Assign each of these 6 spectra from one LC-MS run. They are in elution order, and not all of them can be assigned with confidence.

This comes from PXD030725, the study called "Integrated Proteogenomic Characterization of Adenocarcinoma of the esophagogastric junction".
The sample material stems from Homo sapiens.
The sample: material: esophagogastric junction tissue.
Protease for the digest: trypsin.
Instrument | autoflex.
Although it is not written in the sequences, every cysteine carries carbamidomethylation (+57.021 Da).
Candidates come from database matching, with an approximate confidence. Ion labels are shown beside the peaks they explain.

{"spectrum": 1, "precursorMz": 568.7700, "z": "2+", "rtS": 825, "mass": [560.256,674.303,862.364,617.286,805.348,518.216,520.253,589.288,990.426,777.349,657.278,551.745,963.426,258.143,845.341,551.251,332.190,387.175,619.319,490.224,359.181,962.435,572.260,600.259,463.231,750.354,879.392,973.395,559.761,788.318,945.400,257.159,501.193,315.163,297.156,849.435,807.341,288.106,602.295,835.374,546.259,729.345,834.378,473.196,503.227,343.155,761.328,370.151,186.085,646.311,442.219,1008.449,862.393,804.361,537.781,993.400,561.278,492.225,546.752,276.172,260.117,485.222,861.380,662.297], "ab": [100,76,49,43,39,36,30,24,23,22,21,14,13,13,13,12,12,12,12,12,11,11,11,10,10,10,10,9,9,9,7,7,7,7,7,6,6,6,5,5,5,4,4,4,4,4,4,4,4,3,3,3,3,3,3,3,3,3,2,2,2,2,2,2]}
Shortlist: no peptide assigned

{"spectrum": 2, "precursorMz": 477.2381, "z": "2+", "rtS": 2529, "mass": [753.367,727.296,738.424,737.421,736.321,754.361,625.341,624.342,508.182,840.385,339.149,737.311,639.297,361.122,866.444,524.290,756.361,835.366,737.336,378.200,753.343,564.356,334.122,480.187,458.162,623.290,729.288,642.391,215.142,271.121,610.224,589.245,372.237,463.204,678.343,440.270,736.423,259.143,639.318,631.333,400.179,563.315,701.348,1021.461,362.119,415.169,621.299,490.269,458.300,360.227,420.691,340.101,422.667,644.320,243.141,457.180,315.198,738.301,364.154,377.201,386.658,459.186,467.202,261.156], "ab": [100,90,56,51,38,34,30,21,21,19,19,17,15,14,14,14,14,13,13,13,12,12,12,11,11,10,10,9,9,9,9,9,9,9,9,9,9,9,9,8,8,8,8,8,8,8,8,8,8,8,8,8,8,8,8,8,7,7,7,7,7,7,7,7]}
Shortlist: unidentified

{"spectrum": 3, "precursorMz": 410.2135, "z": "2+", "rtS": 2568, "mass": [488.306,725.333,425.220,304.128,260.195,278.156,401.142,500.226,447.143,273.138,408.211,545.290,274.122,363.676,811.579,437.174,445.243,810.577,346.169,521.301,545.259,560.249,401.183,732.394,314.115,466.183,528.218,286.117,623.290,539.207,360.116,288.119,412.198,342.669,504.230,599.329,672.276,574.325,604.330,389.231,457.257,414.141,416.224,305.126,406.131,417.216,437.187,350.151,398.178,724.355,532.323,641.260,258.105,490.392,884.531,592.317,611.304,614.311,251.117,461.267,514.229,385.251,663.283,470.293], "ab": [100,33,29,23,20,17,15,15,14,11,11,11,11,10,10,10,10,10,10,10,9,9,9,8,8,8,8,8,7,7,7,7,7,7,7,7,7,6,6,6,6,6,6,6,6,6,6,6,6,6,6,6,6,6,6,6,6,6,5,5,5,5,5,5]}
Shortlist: no reliable match

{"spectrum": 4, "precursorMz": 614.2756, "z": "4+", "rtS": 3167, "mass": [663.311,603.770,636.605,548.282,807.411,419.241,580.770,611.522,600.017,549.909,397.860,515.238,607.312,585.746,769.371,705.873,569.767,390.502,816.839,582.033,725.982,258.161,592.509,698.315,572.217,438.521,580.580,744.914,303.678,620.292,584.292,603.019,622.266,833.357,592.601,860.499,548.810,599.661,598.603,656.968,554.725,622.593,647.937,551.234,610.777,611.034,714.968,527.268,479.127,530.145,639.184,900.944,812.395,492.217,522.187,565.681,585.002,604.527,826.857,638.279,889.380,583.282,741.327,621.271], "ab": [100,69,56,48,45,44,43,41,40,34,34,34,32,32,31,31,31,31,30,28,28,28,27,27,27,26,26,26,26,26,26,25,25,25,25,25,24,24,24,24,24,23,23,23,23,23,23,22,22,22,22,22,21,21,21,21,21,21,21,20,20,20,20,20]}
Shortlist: unknown

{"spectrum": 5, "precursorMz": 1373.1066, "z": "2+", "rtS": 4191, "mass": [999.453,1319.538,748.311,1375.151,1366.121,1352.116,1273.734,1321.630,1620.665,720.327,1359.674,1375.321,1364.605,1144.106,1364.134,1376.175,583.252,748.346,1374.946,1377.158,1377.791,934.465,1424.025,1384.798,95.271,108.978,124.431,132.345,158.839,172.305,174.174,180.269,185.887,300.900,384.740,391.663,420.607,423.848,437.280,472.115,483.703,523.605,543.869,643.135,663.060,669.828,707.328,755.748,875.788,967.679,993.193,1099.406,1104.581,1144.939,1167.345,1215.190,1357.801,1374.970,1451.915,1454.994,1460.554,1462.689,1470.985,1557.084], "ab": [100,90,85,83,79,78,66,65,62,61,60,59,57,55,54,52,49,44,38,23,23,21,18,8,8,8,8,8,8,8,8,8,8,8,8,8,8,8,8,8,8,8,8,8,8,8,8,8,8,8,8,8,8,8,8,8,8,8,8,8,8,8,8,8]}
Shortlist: none found

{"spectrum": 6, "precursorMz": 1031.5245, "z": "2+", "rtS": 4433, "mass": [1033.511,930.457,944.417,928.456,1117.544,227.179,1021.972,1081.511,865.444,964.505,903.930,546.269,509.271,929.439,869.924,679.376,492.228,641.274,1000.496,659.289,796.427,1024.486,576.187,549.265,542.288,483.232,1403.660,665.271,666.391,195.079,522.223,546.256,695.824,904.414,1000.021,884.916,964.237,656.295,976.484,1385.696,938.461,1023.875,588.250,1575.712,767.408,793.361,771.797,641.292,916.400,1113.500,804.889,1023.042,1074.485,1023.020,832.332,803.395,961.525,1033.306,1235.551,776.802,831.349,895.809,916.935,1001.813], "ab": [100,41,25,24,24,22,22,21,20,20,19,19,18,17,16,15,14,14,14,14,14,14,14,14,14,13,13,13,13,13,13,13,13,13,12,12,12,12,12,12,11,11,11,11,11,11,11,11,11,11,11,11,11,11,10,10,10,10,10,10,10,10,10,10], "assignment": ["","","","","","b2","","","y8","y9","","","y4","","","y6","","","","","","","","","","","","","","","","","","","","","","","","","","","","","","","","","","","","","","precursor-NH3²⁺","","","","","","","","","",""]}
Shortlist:
1) IIDLNLCQQVDAGLTFNK, moderate